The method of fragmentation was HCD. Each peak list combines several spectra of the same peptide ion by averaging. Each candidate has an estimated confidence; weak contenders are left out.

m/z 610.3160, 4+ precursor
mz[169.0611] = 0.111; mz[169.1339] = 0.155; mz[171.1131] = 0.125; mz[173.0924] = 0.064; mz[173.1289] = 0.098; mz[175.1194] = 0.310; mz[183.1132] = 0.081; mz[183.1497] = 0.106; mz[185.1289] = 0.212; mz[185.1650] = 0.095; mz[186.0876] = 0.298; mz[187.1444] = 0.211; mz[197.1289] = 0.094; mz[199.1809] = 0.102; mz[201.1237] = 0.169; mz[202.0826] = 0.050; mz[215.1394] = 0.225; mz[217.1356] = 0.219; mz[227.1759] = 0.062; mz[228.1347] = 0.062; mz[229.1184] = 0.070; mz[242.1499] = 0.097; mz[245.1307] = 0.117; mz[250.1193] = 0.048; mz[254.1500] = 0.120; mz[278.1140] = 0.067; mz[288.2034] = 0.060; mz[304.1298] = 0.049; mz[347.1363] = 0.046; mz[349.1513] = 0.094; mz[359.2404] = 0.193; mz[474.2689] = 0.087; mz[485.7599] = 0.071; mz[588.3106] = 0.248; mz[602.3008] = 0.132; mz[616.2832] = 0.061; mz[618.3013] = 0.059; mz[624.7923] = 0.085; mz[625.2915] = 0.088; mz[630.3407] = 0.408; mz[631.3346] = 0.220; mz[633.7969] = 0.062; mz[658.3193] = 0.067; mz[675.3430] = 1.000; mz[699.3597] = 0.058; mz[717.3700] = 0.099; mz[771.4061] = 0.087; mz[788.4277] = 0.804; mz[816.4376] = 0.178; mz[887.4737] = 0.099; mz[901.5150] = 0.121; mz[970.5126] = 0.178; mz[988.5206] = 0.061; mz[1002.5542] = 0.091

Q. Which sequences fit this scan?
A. ANYSNPPAHGASVVATILSNDALR
Reliability: near certain

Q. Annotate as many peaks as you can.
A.
- 169.0611: b2-NH3
- 171.1131: internal VA
- 173.0924: internal AT
- 173.1289: internal LS-CO
- 175.1194: y1
- 183.1132: internal LS-H2O
- 185.1289: internal AL
- 186.0876: b2
- 187.1444: internal TI-CO
- 197.1289: internal TI-H2O
- 199.1809: internal IL-CO
- 201.1237: internal LS
- 202.0826: internal SN
- 215.1394: internal TI
- 227.1759: internal IL
- 250.1193: internal NY-CO
- 278.1140: internal NY
- 288.2034: y2
- 349.1513: b3
- 359.2404: y3
- 474.2689: y4
- 588.3106: y5
- 624.7923: b13-H2O²⁺
- 625.2915: b13-H2O²⁺ 13C
- 630.3407: y19³⁺
- 633.7969: b13²⁺
- 658.3193: y6-NH3
- 675.3430: y6
- 771.4061: y7-NH3
- 788.4277: y7
- 901.5150: y8
- 1002.5542: y9